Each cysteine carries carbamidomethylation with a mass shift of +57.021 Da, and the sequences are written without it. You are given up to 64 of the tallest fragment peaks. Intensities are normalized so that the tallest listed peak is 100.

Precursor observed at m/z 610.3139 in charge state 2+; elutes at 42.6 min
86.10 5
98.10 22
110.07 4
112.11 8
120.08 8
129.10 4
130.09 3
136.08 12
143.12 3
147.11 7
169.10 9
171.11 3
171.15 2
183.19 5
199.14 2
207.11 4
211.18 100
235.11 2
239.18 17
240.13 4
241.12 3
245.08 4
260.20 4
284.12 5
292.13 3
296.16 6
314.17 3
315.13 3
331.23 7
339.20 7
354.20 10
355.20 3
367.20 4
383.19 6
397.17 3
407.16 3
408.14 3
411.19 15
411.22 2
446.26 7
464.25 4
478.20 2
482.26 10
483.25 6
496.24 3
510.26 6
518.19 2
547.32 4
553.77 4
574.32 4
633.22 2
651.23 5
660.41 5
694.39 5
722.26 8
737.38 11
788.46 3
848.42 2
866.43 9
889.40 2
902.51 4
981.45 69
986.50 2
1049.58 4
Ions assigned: 86.10: immonium L/I, 112.11: a1, 129.10: y1-H2O, 130.09: y1-NH3, 136.08: immonium Y, 147.11: y1, 211.18: a2, 239.18: b2, 245.08: int. DE, 260.20: y2, 292.13: int. YQ, 315.13: int. QDA, 331.23: y3, 354.20: b3, 407.16: int. YQD, 408.14: int. DEY, 446.26: y4, 478.20: int. YQDA, 483.25: b4, 574.32: y5, 737.38: y6, 848.42: y7-H2O, 866.43: y7, 889.40: b7, 981.45: y8
Proposed peptides:
* (+26.02)-LVDEYQDAIK [medium]

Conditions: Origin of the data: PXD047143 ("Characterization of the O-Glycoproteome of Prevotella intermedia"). This one is from Prevotella intermedia ATCC 25611 = DSM 20706. Conditions of this sample: strain: ATCC 25611. Protein digestion was performed with trypsin. Spectra from Orbitrap Fusion Lumos.